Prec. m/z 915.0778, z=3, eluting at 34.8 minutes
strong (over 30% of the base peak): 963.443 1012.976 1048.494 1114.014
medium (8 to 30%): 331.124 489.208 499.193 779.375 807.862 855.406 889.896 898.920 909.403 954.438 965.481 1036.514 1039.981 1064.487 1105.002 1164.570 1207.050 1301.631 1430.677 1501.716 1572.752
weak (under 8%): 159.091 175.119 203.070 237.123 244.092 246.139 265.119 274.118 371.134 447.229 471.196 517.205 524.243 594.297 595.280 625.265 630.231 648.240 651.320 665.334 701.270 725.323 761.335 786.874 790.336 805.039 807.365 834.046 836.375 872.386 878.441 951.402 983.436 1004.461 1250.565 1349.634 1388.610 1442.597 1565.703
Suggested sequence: GADSWMAVESHAAEHQASVNAFSNAR
Assignment confidence: high, 99%
Other possibilities: n/a
Elemental formula: C115H171N37O40S
Precursor mass error: -3.2 ppm
Matched intensity: 86%
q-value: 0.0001
Protein match: (thale cress) hypothetical protein (AXX17_At5g56720, A0A178UDG0)
Organism: Arabidopsis thaliana
Order not shown by the fragments: G1-A2, S23-A25
Fragment annotation: 159.091 = imm(W) | 175.119 = y1 | 244.092 = b3 | 274.118 = SW internal | 331.124 = b4 | 447.229 = y4 | 489.208 = a5 | 499.193 = b5-H2O | 517.205 = b5 | 594.297 = y5 | 630.231 = b6-H2O | 648.240 = b6 | 651.320 = y12^2+ | 665.334 = y6 | 701.270 = b7-H2O | 779.375 = y7 | 786.874 = y15^2+ | 790.336 = b15^2+ | 834.046 = y23^3+ | 855.406 = y16^2+ | 872.386 = y24^3+ | 878.441 = y8 | 898.920 = y17^2+ | 909.403 = precursor-NH3^3+ | 954.438 = y18-H2O^2+ | 963.443 = y18^2+ | 965.481 = y9 | 1004.461 = y19-NH3^2+ | 1012.976 = y19^2+ | 1036.514 = y10 | 1039.981 = y20-NH3^2+ | 1048.494 = y20^2+ | 1105.002 = y21-H2O^2+ | 1114.014 = y21^2+ | 1164.570 = y11 | 1207.050 = y22^2+ | 1250.565 = y23^2+ | 1301.631 = y12 | 1430.677 = y13 | 1442.597 = b14 | 1501.716 = y14 | 1572.752 = y15

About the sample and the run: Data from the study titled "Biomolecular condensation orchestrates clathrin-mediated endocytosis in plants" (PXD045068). The material is from Arabidopsis thaliana. The protease used was trypsin. MS instrument: Q Exactive.